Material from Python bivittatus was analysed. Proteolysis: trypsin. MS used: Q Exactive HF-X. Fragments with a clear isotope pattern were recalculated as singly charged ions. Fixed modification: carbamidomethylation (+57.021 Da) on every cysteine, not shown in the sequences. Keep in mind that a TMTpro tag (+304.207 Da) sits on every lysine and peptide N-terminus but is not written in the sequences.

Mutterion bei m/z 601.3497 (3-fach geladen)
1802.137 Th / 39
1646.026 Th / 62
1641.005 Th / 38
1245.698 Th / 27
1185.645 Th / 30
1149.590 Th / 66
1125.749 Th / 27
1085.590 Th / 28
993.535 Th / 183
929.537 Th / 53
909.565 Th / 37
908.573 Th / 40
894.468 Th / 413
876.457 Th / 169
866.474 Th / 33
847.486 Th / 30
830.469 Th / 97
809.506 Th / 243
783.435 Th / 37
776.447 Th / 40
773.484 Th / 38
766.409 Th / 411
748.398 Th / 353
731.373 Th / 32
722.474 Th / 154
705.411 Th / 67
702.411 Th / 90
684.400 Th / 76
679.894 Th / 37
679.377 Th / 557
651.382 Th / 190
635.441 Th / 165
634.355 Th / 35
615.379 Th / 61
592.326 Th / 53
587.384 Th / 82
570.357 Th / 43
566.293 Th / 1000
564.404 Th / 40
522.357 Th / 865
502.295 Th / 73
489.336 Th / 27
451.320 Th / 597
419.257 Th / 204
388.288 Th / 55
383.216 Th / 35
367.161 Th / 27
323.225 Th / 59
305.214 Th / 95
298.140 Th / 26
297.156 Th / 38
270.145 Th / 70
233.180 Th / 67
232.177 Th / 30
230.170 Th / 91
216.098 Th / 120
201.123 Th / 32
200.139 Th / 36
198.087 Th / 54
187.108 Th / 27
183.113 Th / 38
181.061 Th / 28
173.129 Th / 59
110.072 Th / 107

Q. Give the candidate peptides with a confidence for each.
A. NM(ox)ISQVSSLAK
ID confidence: 99%

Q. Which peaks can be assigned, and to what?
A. 173.129 = internal IS-CO | 183.113 = internal IS-H2O | 187.108 = internal VS | 198.087 = internal SQ-H2O | 201.123 = internal IS | 216.098 = internal SQ | 305.214 = whole tag | 419.257 = b1 | 451.320 = y1 | 502.295 = b2-CH4SO | 522.357 = y2 | 566.293 = b2 | 615.379 = b3-CH4SO | 635.441 = y3 | 651.382 = a3 | 679.377 = b3 | 702.411 = b4-CH4SO | 722.474 = y4 | 748.398 = b4-H2O | 766.409 = b4 | 809.506 = y5 | 830.469 = b5-CH4SO | 866.474 = a5 | 876.457 = b5-H2O | 894.468 = b5 | 908.573 = y6 | 929.537 = b6-CH4SO | 993.535 = b6 | 1149.590 = b8-H2O

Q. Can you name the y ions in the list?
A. y1, y2, y3, y4, y5 and y6.

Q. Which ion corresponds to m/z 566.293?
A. The ion b2 gives the peak at m/z 566.293; it corresponds to the first 2 residues (NM), charge 1+.

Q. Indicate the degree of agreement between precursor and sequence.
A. Against the calculated m/z of 601.3494, the error is +0.4 ppm.

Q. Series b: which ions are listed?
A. b1, b2, b3, b4, b5 and b6.